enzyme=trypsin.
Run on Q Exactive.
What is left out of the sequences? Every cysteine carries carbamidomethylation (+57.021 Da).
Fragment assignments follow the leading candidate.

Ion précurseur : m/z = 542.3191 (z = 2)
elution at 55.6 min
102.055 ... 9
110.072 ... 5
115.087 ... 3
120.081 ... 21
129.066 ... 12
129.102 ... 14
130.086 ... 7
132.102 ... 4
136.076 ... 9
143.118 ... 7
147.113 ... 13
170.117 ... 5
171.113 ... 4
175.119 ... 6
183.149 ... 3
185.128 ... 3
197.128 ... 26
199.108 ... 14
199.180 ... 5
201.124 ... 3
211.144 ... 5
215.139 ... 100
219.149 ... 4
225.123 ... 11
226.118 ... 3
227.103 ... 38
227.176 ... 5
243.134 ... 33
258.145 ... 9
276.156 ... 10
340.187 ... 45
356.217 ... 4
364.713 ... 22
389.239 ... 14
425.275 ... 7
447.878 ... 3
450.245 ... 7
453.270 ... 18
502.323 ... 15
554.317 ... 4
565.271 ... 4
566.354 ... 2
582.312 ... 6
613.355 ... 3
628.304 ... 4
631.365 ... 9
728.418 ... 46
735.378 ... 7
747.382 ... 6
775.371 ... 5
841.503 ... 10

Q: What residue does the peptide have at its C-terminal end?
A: Lysine, i.e. K.

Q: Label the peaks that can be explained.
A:
m/z 147.11: y1 +K
m/z 276.16: y2 +E
m/z 389.24: y3 +L
m/z 502.32: y4 +L
m/z 631.37: y5 +E
m/z 728.42: y6 +P
m/z 364.71: y6++
m/z 841.50: y7 +L
m/z 243.13: b2 +EI
m/z 356.22: b3 +L
m/z 453.27: b4 +P
m/z 582.31: b5 +E
m/z 129.10: y1-H2O
m/z 130.09: y1-NH3
m/z 258.15: y2-H2O
m/z 613.36: y5-H2O
m/z 225.12: b2-H2O
m/z 102.06: a1
m/z 215.14: a2
m/z 425.28: a4
m/z 554.32: a5
m/z 183.15: internal LP-CO
m/z 199.11: internal PE-CO
m/z 199.18: internal IL-CO
m/z 211.14: internal LP
m/z 227.10: internal PE
m/z 227.18: internal IL
m/z 340.19: internal LPE

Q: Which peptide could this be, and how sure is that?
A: EILPELLEK
Confidence: confident
Other possibilities: none in contention

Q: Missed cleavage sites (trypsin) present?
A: None present.

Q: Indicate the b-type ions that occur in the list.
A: b2, b3, b4 and b5.

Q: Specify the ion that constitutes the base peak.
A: m/z: 215.139 | Ion: a2 | Description: the first 2 residues (EI), charge 1+, minus CO